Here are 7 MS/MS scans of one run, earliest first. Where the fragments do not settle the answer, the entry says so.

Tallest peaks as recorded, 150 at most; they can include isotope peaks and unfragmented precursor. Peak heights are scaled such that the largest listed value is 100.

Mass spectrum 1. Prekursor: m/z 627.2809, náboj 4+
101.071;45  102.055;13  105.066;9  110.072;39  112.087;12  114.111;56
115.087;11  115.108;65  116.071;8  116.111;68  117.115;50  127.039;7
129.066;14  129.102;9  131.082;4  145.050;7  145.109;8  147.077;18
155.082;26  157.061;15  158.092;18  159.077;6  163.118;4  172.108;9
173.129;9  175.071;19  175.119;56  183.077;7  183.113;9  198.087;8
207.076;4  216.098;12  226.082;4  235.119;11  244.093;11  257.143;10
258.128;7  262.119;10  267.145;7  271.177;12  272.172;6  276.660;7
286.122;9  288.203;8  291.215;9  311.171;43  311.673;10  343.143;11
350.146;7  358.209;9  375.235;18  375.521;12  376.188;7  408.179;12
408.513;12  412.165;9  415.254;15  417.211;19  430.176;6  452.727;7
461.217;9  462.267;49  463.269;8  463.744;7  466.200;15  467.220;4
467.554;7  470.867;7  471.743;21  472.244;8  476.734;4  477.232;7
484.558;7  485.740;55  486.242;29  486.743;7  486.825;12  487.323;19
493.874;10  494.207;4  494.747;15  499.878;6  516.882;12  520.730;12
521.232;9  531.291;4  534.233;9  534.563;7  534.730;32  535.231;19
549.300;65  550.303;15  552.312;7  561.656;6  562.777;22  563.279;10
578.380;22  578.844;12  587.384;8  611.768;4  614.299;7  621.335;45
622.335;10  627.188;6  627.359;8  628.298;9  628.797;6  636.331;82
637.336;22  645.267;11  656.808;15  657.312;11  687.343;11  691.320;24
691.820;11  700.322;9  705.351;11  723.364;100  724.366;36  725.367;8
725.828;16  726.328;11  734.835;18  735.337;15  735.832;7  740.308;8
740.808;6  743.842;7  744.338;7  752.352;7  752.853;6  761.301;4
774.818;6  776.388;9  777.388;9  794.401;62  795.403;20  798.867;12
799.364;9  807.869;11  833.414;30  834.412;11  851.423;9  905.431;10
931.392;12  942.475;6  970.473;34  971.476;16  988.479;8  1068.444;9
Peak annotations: y1+ +R at 175.12 | y2+ +L at 288.20 | y3+ +S at 375.24 | y4+ +S at 462.27 | y5+ +S at 549.30 | y6+ +S at 636.33 | y7+ +S at 723.36 | y8+ +A at 794.40 | b2+ +(itraq4)-NR at 415.25 | b3+ +H at 552.31 | b3++ at 276.66 | b6+ +S(ph)PD at 931.39 | b6++ at 466.20 | b7+ +H at 1068.44 | b7++ at 534.73 | b9++ +PG at 611.77 | b9+++ at 408.18 | b11+++ +MG at 470.87 | b12+++ +S at 499.88 | b20+++ at 740.31 | y1-NH3+ at 158.09 | y2-NH3+ at 271.18 | y3-NH3+ at 358.21 | y5-H2O+ at 531.29 | y7-H2O+ at 705.35 | y8-H2O+ at 776.39 | y9-NH3+ at 905.43 | y9-H2O++ at 452.73 | b4-H3PO4+ at 621.34 | b4-H3PO4++ at 311.17 | b6-H3PO4+ at 833.41 | b6-H3PO4++ at 417.21 | b7-H3PO4+ at 970.47 | b7-H3PO4++ at 485.74 | b9-H3PO4++ at 562.78 | b11-H3PO4++ at 656.81 | b12-H3PO4++ at 700.32 | b13-H3PO4++ at 743.84 | b14-H3PO4++ at 807.87 | internal AS-CO at 131.08 | internal SS-CO at 147.08 | internal PG at 155.08 | internal SS-H2O at 157.06 | internal AS at 159.08 | internal SS at 175.07 | internal SQ-H2O at 198.09 | internal SQ at 216.10 | internal HP at 235.12 | internal PGM at 286.12 | internal PGMG at 343.14 | internal PDH at 350.15 | internal PGMGS at 430.18 | imm Q at 101.07 | imm H at 110.07 | imm R-NH3 at 112.09 | tag ion at 145.11 | tag reporter at 114.11 | tag reporter at 115.11 | tag reporter at 116.11 | tag reporter at 117.12 | b4-H3PO4++ M+1 at 311.67 | b9+++ M+1 at 408.51 | y4+ M+1 at 463.27 | b7-H3PO4++ M+1 at 486.24 | b7-H3PO4++ M+2 at 486.74 | b7++ M+1 at 535.23 | y5+ M+1 at 550.30 | b9-H3PO4++ M+1 at 563.28 | b4-H3PO4+ M+1 at 622.34 | y6+ M+1 at 637.34 | b11-H3PO4++ M+1 at 657.31 | y7+ M+1 at 724.37 | y7+ M+2 at 725.37 | b13-H3PO4++ M+1 at 744.34 | y8-H2O+ M+1 at 777.39 | y8+ M+1 at 795.40 | b6-H3PO4+ M+1 at 834.41 | b7-H3PO4+ M+1 at 971.48
Peptide: (itraq4)-NRHS(ph)PDHPGMGSSQASSSSSLR
ID confidence: 99%

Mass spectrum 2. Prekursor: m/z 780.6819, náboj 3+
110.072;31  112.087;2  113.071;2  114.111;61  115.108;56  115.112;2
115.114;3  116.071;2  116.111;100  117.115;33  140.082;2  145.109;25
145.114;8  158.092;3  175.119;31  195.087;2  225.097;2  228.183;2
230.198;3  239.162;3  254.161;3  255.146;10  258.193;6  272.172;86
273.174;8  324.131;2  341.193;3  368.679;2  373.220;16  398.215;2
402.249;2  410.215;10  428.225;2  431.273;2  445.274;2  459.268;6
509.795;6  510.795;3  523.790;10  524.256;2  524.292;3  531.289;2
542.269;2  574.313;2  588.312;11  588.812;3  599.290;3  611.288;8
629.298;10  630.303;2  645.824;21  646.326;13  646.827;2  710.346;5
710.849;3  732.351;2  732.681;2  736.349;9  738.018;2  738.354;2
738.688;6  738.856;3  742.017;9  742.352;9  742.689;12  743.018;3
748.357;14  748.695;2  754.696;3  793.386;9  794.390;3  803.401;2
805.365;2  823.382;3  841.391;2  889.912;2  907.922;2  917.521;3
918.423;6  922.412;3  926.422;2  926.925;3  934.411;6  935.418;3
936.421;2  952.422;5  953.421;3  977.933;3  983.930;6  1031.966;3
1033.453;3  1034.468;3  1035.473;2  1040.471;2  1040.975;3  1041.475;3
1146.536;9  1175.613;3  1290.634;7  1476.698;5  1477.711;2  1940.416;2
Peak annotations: y1+ +R at 175.12 | y2+ +P at 272.17 | b1+ +(itraq4)-I at 258.19 | b2+ +D at 373.22 | b4+ +AS at 531.29 | b5++ +K(itraq4) at 402.25 | b6+ +N at 917.52 | b6++ at 459.27 | b7++ +E at 523.79 | b8+ +E at 1175.61 | b8++ at 588.31 | b9+ +D at 1290.63 | b9++ at 645.82 | b10++ +E at 710.35 | b11+ +G at 1476.70 | b11++ at 738.86 | b14++ +HSN at 907.92 | y1-NH3+ at 158.09 | y2-H2O+ at 254.16 | y2-NH3+ at 255.15 | y3-H3PO4+ at 341.19 | y4-H3PO4+ at 428.23 | y5-H3PO4+ at 542.27 | y6-H3PO4+ at 629.30 | y8-H3PO4+ at 823.38 | y9-H3PO4+ at 952.42 | b17-H3PO4++ at 1034.47 | a1+ at 230.20 | internal GH at 195.09 | internal HS at 225.10 | internal EGH at 324.13 | internal ASK(itraq4) at 431.27 | imm H at 110.07 | imm R-NH3 at 112.09 | tag ion at 145.11 | tag reporter at 114.11 | tag reporter at 115.11 | tag reporter at 115.11 | tag reporter at 115.11 | tag reporter at 116.11 | tag reporter at 117.12 | y2+ M+1 at 273.17 | b7++ M+1 at 524.29 | b8++ M+1 at 588.81 | y6-H3PO4+ M+1 at 630.30 | b9++ M+1 at 646.33 | b9++ M+2 at 646.83 | b10++ M+1 at 710.85 | y9-H3PO4+ M+1 at 953.42 | b11+ M+1 at 1477.71
Peptide: (itraq4)-IDASK(itraq4)NEEDEGHSNSS(ph)PR
ID confidence: 98%

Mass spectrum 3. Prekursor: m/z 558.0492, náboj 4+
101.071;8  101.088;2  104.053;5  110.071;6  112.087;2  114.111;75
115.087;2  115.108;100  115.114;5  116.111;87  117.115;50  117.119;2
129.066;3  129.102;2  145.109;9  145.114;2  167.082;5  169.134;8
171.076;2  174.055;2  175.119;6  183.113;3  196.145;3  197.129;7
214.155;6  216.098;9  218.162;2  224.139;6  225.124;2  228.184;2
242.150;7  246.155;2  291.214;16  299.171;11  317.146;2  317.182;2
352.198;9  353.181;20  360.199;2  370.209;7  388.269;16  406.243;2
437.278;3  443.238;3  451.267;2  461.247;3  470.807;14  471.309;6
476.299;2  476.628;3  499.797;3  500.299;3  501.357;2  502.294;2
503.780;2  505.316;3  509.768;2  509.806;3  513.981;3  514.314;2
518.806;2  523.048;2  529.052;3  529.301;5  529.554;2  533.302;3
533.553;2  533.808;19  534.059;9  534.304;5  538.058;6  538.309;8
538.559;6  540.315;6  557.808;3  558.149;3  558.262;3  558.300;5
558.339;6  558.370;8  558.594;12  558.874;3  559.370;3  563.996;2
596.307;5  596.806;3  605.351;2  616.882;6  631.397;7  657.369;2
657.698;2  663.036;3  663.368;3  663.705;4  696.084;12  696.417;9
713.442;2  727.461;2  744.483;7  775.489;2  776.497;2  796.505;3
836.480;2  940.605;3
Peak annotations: y1+ +K(itraq4) at 291.21 | y2+ +P at 388.27 | y4+ +SR at 631.40 | y5+ +I at 744.48 | y7+ +PV at 940.61 | y7++ at 470.81 | b1+ +(itraq4)-T at 246.16 | b2+ +N at 360.20 | b3+ +T at 461.25 | y5-NH3+ at 727.46 | y8-H3PO4++ at 505.32 | y11-H3PO4++ at 713.44 | b3-H2O+ at 443.24 | b9-H3PO4++ at 596.31 | a1+ at 218.16 | precursor-H3PO4++++ at 533.55 | imm M at 104.05 | imm R-NH3 at 112.09 | tag ion at 145.11 | tag reporter at 114.11 | tag reporter at 115.11 | tag reporter at 115.11 | tag reporter at 116.11 | tag reporter at 117.12 | tag reporter at 117.12 | y7++ M+1 at 471.31 | b9-H3PO4++ M+1 at 596.81
Peptide: (itraq4)-TNTMNGSK(itraq4)S(ph)PVISRPK(itraq4)
ID confidence: 95%

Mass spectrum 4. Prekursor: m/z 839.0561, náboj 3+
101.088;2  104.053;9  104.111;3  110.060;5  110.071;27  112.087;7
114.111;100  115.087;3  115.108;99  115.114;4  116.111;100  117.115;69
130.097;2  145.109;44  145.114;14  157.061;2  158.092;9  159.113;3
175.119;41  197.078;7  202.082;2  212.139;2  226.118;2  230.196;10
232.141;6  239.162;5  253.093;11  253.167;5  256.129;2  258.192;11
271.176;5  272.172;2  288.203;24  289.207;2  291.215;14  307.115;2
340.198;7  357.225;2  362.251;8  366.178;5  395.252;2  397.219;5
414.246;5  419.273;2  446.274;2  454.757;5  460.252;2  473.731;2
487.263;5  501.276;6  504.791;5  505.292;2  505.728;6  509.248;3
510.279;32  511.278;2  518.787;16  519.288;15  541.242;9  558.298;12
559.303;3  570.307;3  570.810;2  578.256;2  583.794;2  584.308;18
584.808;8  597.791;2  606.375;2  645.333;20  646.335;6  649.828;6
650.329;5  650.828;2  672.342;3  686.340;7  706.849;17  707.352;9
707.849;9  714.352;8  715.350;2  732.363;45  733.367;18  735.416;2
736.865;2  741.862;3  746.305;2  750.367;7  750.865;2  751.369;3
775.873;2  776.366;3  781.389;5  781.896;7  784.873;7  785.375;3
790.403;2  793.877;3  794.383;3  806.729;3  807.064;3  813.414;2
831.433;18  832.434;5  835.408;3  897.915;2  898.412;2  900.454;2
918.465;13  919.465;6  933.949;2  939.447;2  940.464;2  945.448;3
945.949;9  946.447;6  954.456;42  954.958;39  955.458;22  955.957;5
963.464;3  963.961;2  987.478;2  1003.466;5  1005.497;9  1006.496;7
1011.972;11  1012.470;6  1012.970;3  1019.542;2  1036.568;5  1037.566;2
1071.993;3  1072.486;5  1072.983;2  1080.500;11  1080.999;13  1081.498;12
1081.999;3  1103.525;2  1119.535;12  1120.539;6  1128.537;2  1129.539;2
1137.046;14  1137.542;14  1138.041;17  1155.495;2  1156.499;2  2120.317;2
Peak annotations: y1+ +R at 175.12 | y2+ +L at 288.20 | b1+ +(itraq4)-I at 258.19 | b2+ +H at 395.25 | b3+ +D at 510.28 | b6++ +LRE at 454.76 | b7+ +Q at 1036.57 | b7++ at 518.79 | b8++ +M at 584.31 | b9++ +M at 649.83 | b10++ +N at 706.85 | b11++ +S at 750.37 | b12++ +S at 793.88 | y1-NH3+ at 158.09 | y2-NH3+ at 271.18 | y3-H3PO4+ at 357.23 | y4-H3PO4+ at 414.25 | y5-H3PO4+ at 501.28 | y6-H3PO4+ at 558.30 | y7-H3PO4+ at 645.33 | y8-H3PO4+ at 732.36 | y9-H3PO4+ at 831.43 | y10-H3PO4+ at 918.47 | y11-H3PO4+ at 1005.50 | y12-H3PO4+ at 1119.54 | y17-H3PO4++ at 897.92 | y18-H3PO4++ at 954.46 | y19-H3PO4++ at 1011.97 | y20-H3PO4++ at 1080.50 | b7-NH3+ at 1019.54 | b12-H2O++ at 784.87 | a1+ at 230.20 | internal NS at 202.08 | internal HD at 253.09 | internal HDL at 366.18 | imm M at 104.05 | imm H at 110.07 | imm R-NH3 at 112.09 | tag ion at 145.11 | tag reporter at 114.11 | tag reporter at 115.11 | tag reporter at 115.11 | tag reporter at 116.11 | tag reporter at 117.12 | y2+ M+1 at 289.21 | b3+ M+1 at 511.28 | b7++ M+1 at 519.29 | y6-H3PO4+ M+1 at 559.30 | b8++ M+1 at 584.81 | y7-H3PO4+ M+1 at 646.34 | b9++ M+1 at 650.33 | b9++ M+2 at 650.83 | b10++ M+1 at 707.35 | b10++ M+2 at 707.85 | y8-H3PO4+ M+1 at 733.37 | b11++ M+1 at 750.87 | b11++ M+2 at 751.37 | b12-H2O++ M+1 at 785.38 | b12++ M+1 at 794.38 | y9-H3PO4+ M+1 at 832.43 | y17-H3PO4++ M+1 at 898.41 | y10-H3PO4+ M+1 at 919.47 | y18-H3PO4++ M+1 at 954.96 | y18-H3PO4++ M+2 at 955.46 | y18-H3PO4++ M+3 at 955.96 | y11-H3PO4+ M+1 at 1006.50 | y19-H3PO4++ M+1 at 1012.47 | y19-H3PO4++ M+2 at 1012.97 | b7+ M+1 at 1037.57 | y20-H3PO4++ M+1 at 1081.00 | y20-H3PO4++ M+2 at 1081.50 | y20-H3PO4++ M+3 at 1082.00 | y12-H3PO4+ M+1 at 1120.54
Peptide: (itraq4)-IHDLREQMMNSSVSSGSGS(ph)LR
ID confidence: 98%

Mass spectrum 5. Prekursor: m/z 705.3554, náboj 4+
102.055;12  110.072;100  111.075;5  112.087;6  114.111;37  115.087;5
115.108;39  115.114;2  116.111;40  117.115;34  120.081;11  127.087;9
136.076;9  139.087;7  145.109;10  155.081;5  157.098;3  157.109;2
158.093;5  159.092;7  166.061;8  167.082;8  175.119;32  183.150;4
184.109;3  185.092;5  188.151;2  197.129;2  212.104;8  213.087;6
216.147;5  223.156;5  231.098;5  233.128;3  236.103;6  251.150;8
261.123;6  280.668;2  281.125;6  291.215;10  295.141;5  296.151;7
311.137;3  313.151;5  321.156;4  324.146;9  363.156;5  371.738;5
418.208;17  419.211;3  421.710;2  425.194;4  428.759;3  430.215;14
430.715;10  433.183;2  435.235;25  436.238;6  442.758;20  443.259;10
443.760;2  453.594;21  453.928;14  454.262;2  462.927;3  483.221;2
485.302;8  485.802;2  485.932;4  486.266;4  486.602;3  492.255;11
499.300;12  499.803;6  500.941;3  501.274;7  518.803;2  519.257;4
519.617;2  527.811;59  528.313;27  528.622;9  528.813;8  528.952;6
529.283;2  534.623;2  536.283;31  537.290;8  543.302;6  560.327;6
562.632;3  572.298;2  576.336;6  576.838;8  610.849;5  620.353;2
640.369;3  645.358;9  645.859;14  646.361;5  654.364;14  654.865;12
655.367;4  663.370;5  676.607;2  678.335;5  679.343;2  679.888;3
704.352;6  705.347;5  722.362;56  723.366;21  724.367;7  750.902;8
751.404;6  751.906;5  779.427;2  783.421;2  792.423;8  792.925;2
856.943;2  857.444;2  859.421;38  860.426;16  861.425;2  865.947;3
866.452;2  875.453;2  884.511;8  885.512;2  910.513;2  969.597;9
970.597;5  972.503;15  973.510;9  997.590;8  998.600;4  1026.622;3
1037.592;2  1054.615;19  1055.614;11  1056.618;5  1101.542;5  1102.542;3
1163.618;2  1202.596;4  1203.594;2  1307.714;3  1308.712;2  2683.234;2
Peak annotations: y1+ +R at 175.12 | y3+ +PY at 435.24 | y4+ +T at 536.28 | y5+ +W at 722.36 | y6+ +H at 859.42 | y6++ at 430.22 | y7+ +I at 972.50 | y8+ +E at 1101.54 | y9+ +T at 1202.60 | b1+ +(itraq4)-A at 216.15 | b4+ +TSR at 560.33 | b4++ at 280.67 | b7+ +PIN at 884.51 | b7++ at 442.76 | b8+ +L at 997.59 | b8++ at 499.30 | b9+ +G at 1054.62 | b9++ at 527.81 | b10++ +P at 576.34 | y1-H2O+ at 157.11 | y1-NH3+ at 158.09 | y2-NH3+ at 321.16 | y3-NH3+ at 418.21 | y4-NH3+ at 519.26 | b4-NH3+ at 543.30 | b9-NH3+ at 1037.59 | b9-H2O++ at 518.80 | b11-H3PO4++ at 610.85 | b12-H3PO4+ at 1307.71 | b12-H3PO4++ at 654.36 | a1+ at 188.15 | a8+ at 969.60 | a9+ at 1026.62 | precursor++++ at 705.35 | internal GP-CO at 127.09 | internal GP at 155.08 | internal SP-CO at 157.10 | internal SP-H2O at 167.08 | internal PN-CO at 184.11 | internal SP at 185.09 | internal PN at 212.10 | internal TE-H2O at 213.09 | internal IH-CO at 223.16 | internal TE at 231.10 | internal PY-CO at 233.13 | internal IH at 251.15 | internal PY at 261.12 | internal PNT-H2O at 295.14 | internal HW-CO at 296.15 | internal PNT at 313.15 | internal HW at 324.15 | internal HWT at 425.19 | imm E at 102.06 | imm H at 110.07 | imm R-NH3 at 112.09 | imm Y at 136.08 | imm W at 159.09 | tag ion at 145.11 | tag reporter at 114.11 | tag reporter at 115.11 | tag reporter at 115.11 | tag reporter at 116.11 | tag reporter at 117.12 | imm H M+1 at 111.08 | y3-NH3+ M+1 at 419.21 | y6++ M+1 at 430.72 | y3+ M+1 at 436.24 | b7++ M+1 at 443.26 | b7++ M+2 at 443.76 | b8++ M+1 at 499.80 | b9++ M+1 at 528.31 | b9++ M+2 at 528.81 | y4+ M+1 at 537.29 | b10++ M+1 at 576.84 | b12-H3PO4++ M+1 at 654.87 | b12-H3PO4++ M+2 at 655.37 | y5+ M+1 at 723.37 | y5+ M+2 at 724.37 | y6+ M+1 at 860.43 | y6+ M+2 at 861.43 | b7+ M+1 at 885.51 | a8+ M+1 at 970.60 | y7+ M+1 at 973.51 | b8+ M+1 at 998.60 | b9+ M+1 at 1055.61 | b9+ M+2 at 1056.62 | y8+ M+1 at 1102.54 | y9+ M+1 at 1203.59 | b12-H3PO4+ M+1 at 1308.71
Peptide: (itraq4)-ATSRPINLGPS(ph)SPNTEIHWTPYR
ID confidence: 50%
Alternative assignments: (itraq4)-ATSRPINLGPSS(ph)PNTEIHWTPYR, probability 40%
These differ only in where the modification sits.

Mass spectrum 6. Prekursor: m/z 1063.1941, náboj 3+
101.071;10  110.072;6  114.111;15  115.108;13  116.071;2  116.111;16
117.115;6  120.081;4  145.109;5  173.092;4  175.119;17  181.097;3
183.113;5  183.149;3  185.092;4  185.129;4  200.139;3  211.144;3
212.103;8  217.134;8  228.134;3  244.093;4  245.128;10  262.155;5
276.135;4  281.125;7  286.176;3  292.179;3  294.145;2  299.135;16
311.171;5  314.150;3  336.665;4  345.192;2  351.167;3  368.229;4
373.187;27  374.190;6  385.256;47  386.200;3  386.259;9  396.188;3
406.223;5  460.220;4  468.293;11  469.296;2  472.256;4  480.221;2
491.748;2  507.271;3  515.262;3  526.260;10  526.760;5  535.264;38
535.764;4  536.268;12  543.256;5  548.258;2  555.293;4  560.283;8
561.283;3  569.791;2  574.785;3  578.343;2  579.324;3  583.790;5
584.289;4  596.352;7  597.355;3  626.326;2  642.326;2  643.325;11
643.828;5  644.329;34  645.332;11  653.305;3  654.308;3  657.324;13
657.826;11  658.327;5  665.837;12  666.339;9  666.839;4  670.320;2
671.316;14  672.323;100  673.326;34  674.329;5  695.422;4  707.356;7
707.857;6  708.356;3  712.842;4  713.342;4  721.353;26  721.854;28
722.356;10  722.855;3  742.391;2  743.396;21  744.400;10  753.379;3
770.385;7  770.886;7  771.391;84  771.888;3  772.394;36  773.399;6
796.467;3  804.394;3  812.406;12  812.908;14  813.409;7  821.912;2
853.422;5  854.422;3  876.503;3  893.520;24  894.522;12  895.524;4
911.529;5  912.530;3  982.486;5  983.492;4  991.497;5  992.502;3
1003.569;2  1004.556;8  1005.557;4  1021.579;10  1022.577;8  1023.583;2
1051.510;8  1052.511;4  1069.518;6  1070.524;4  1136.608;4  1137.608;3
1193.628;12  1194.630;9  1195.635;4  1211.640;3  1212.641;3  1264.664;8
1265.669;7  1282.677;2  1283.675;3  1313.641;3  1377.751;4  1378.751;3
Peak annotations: y1+ +R at 175.12 | y3+ +PL at 385.26 | y8+ at 991.50 | y9++ +Q at 560.28 | b1+ +(itraq4)-F at 292.18 | b3+ +GG at 406.22 | b4+ +E at 535.26 | b5+ +H at 672.32 | b5++ at 336.67 | b6+ +V at 771.39 | b6++ at 386.20 | b8+ +PN at 982.49 | b8++ at 491.75 | b9+ +S at 1069.52 | b10++ +P at 583.79 | b11+ +F at 1313.64 | b11++ at 657.32 | b12++ +Q at 721.35 | y3-NH3+ at 368.23 | y4-H3PO4+ at 468.29 | y4-H2O+ at 548.26 | y5-H3PO4+ at 596.35 | y6-H3PO4+ at 695.42 | y7-H3PO4+ at 796.47 | y8-H3PO4+ at 893.52 | y9-H3PO4+ at 1021.58 | y10-H3PO4+ at 1136.61 | y11-H3PO4+ at 1193.63 | y12-H3PO4+ at 1264.66 | y13-H3PO4+ at 1377.75 | b5-H2O+ at 654.31 | b6-H2O+ at 753.38 | b9-H2O+ at 1051.51 | b9-H2O++ at 526.26 | b10-H2O++ at 574.79 | b12-NH3++ at 712.84 | b14-H2O++ at 812.41 | a4+ at 507.27 | a5+ at 644.33 | a6+ at 743.40 | internal TA at 173.09 | internal PL-CO at 183.15 | internal SP at 185.09 | internal AL at 185.13 | internal QV-CO at 200.14 | internal PL at 211.14 | internal PN at 212.10 | internal PF-CO at 217.13 | internal QV at 228.13 | internal DQ at 244.09 | internal PF at 245.13 | internal FQ at 276.14 | internal PNS-H2O at 281.13 | internal TAL at 286.18 | internal PNS at 299.14 | internal VPN at 311.17 | internal PFQ at 373.19 | internal PNSP at 396.19 | internal SPFQ at 460.22 | internal PFQV at 472.26 | internal PNSPF at 543.26 | internal PNSPFQ at 671.32 | imm Q at 101.07 | imm H at 110.07 | imm F at 120.08 | tag ion at 145.11 | tag reporter at 114.11 | tag reporter at 115.11 | tag reporter at 116.11 | tag reporter at 117.12 | internal PFQ M+1 at 374.19 | y3+ M+1 at 386.26 | y4-H3PO4+ M+1 at 469.30 | b9-H2O++ M+1 at 526.76 | b4+ M+1 at 536.27 | b10++ M+1 at 584.29 | y5-H3PO4+ M+1 at 597.36 | a5+ M+1 at 645.33 | b11++ M+1 at 657.83 | b11++ M+2 at 658.33 | b5+ M+1 at 673.33 | b5+ M+2 at 674.33 | b12-NH3++ M+1 at 713.34 | b12++ M+1 at 721.85 | b12++ M+2 at 722.36 | b12++ M+3 at 722.86 | a6+ M+1 at 744.40 | b6+ M+1 at 772.39 | b6+ M+2 at 773.40 | b14-H2O++ M+1 at 812.91 | b14-H2O++ M+2 at 813.41 | y8-H3PO4+ M+1 at 894.52 | y8-H3PO4+ M+2 at 895.52 | b8+ M+1 at 983.49 | y8+ M+1 at 992.50 | y9-H3PO4+ M+1 at 1022.58 | y9-H3PO4+ M+2 at 1023.58 | b9-H2O+ M+1 at 1052.51 | b9+ M+1 at 1070.52 | y10-H3PO4+ M+1 at 1137.61 | y11-H3PO4+ M+1 at 1194.63 | y11-H3PO4+ M+2 at 1195.64 | y12-H3PO4+ M+1 at 1265.67 | y13-H3PO4+ M+1 at 1378.75
Peptide: (itraq4)-FGGEHVPNSPFQVTALAGDQPTVQT(ph)PLR
ID confidence: 99%

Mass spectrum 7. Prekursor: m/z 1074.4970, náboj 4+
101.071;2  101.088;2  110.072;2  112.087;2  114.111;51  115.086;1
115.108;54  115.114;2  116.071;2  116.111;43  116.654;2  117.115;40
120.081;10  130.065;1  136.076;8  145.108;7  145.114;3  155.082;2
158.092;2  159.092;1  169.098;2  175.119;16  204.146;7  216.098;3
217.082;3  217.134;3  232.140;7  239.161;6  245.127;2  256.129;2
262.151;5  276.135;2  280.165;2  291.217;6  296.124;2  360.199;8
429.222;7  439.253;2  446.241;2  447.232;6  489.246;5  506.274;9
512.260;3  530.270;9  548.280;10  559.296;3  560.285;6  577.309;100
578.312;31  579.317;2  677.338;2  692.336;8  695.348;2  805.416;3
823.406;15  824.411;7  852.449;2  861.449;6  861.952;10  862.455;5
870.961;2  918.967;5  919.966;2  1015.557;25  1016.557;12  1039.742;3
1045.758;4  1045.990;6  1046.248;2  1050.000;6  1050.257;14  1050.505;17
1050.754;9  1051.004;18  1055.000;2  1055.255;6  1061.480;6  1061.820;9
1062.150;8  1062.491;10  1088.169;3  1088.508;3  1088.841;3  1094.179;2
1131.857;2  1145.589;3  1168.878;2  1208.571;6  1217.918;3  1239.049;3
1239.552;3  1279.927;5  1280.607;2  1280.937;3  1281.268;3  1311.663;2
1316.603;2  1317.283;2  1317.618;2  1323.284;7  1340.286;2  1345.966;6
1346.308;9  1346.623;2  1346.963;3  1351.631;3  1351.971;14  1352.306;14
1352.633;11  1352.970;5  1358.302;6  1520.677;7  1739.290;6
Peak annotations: y1+ +R at 175.12 | y2+ +S at 262.15 | y4+ +PF at 506.27 | y5+ +A at 577.31 | y6+ +D at 692.34 | y7+ +L at 805.42 | y9+ +PL at 1015.56 | b1+ +(itraq4)-S at 232.14 | b2+ +Q at 360.20 | b3+ +S at 447.23 | b4+ +T at 548.28 | b5+ +F at 695.35 | b6+ +Q at 823.41 | b21++ at 1316.60 | y1-NH3+ at 158.09 | y2-NH3+ at 245.13 | y4-NH3+ at 489.25 | y5-H2O+ at 559.30 | y5-NH3+ at 560.29 | y16-H3PO4++ at 861.45 | y17-H3PO4++ at 918.97 | y22-H2O++ at 1239.05 | b3-H2O+ at 429.22 | b4-H2O+ at 530.27 | b5-H2O+ at 677.34 | a1+ at 204.15 | precursor-H3PO4++++ at 1050.00 | internal PG at 155.08 | internal AP at 169.10 | internal QS at 216.10 | internal SE at 217.08 | internal PGT at 256.13 | internal FQ at 276.14 | internal PLLD at 439.25 | imm Q at 101.07 | imm R-NH3 at 112.09 | imm F at 120.08 | imm Y at 136.08 | imm W at 159.09 | tag ion at 145.11 | tag reporter at 114.11 | tag reporter at 115.11 | tag reporter at 115.11 | tag reporter at 116.11 | tag reporter at 117.12 | y5+ M+1 at 578.31 | y5+ M+2 at 579.32 | b6+ M+1 at 824.41 | y16-H3PO4++ M+1 at 861.95 | y16-H3PO4++ M+2 at 862.46 | y9+ M+1 at 1016.56 | precursor-H3PO4++++ M+1 at 1050.26 | precursor-H3PO4++++ M+2 at 1050.51 | precursor-H3PO4++++ M+3 at 1050.75 | y22-H2O++ M+1 at 1239.55
Peptide: (itraq4)-SQSTFQLYSEAEREASWSEDRPGTPES(ph)PLLDAPFSR
ID confidence: 55%
Alternative assignments: (itraq4)-SQSTFQLYSEAEREASWSEDRPGT(ph)PESPLLDAPFSR, probability 35%
These differ only in where the modification sits.

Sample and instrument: The sample was obtained from Mus musculus. Sample details: material: primary astrocytes; extract: singly phosphorylated peptides; fraction: 2. Enzyme used for proteolysis: trypsin. For these measurements the instrument was Q Exactive.